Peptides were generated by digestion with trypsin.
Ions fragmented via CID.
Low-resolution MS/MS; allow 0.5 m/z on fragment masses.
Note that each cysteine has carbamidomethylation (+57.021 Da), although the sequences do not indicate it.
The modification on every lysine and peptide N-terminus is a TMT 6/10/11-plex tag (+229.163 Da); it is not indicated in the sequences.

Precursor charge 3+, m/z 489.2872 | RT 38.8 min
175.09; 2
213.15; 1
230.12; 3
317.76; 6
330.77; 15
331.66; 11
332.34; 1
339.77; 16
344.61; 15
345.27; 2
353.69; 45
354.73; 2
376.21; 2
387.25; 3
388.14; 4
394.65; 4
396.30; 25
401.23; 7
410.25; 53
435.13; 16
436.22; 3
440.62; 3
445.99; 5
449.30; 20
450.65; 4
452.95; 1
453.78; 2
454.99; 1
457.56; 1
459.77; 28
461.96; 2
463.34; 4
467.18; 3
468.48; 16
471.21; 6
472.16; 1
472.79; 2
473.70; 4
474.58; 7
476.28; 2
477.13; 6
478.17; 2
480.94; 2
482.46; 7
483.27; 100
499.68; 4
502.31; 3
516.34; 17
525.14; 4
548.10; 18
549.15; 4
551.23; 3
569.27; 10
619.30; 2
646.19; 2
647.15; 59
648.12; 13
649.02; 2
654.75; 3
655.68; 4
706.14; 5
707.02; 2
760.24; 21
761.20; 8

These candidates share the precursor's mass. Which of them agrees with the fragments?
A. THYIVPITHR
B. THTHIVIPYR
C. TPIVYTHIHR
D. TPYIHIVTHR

B

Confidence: 0.99
Interpreted peaks:
344.61: b(7)+++ or b(4)-H2O++
353.69: b(4)++
410.25: b(5)++
435.13: y(3)+
436.22: y(3)+ iso1
449.30: y(7)++
459.77: b(6)++
483.27: p-H2O+++
499.68: y(8)++
516.34: b(7)++
548.10: y(4)+
549.15: y(4)+ iso1
551.23: b(3)-H2O+
569.27: b(3)+
647.15: y(5)+
648.12: y(5)+ iso1
706.14: b(4)+
707.02: b(4)+ iso1
760.24: y(6)+
761.20: y(6)+ iso1